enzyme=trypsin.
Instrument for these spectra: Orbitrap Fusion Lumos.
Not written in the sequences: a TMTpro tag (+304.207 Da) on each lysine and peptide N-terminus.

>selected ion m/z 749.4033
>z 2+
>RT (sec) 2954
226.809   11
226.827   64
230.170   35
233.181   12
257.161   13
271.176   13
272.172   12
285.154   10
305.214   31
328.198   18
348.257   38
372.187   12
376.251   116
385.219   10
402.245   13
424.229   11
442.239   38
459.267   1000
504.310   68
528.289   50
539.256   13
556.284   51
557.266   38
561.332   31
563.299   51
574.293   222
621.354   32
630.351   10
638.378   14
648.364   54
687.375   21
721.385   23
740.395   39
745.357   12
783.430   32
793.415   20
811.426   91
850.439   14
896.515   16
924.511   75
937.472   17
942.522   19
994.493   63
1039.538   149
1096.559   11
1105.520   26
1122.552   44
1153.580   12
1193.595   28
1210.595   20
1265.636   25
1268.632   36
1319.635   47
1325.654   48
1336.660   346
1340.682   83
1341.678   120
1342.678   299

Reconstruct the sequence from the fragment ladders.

Precursor: m/z 749.4033; charge: 2+; neutral mass: 1496.792 Da.

Stepping through the y ions from the C-terminus, beginning from water plus a proton (19.018):
y 402.245: +383.227 = a gap of unknown composition
y 459.267: +57.022 = G
y 574.293: +115.026 = tentatively D
y 687.375: +113.082 = L/I
y 850.439: +163.064 = Y
y 937.472: +87.033 = S
y 994.493: +57.021 = G
y 1122.552: +128.059 = Q
MH+ - last y ion: 375.25 = A with the terminal +304.21

b ions in order from the N-terminus, measured from a proton (1.007):
b1 376.251: +375.244 = A with the terminal +304.21
b2 504.310: +128.059 = Q
b3 561.332: +57.022 = G
b4 648.364: +87.032 = S
b5 811.426: +163.062 = Y
b6 924.511: +113.085 = L/I
b7 1039.538: +115.027 = tentatively D
b8 1096.559: +57.021 = G
b9 1153.580: +57.021 = G
b10 1210.595: +57.015 = G
MH+ minus water minus the last b ion: 269.19 = a mass that would fit L/I + R

Together the steps give AQGSYL[gap 115.027]GGG[gap 269.19], with each open stretch written as its mass. Any L could be I.

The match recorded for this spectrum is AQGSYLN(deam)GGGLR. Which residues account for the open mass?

N(deam) accounts for the 115.027 gap (calc. 115.027).
LR accounts for the 269.19 gap (calc. 269.185).
Its calculated mass is 1496.791 Da, and the precursor gives 1496.792.

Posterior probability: 0.99
Peak identities: {"y2-NH3": 271.176, "int. GGGL": 285.154, "intact tag": 305.214, "y3-NH3": 328.198, "a1": 348.257, "b1": 376.251, "y4-NH3": 385.219, "y4": 402.245, "y5-NH3": 442.239, "y5": 459.267, "b2": 504.310, "y6-NH3": 557.266, "b3": 561.332, "y6": 574.293, "b4-H2O": 630.351, "b4": 648.364, "y7": 687.375, "prec-H2O 2+": 740.395, "a5": 783.430, "b5-H2O": 793.415, "b5": 811.426, "y8": 850.439, "a6": 896.515, "b6": 924.511, "y9": 937.472, "y10": 994.493, "b7": 1039.538, "b8": 1096.559, "y11-NH3": 1105.520, "y11": 1122.552, "b9": 1153.580, "b10": 1210.595}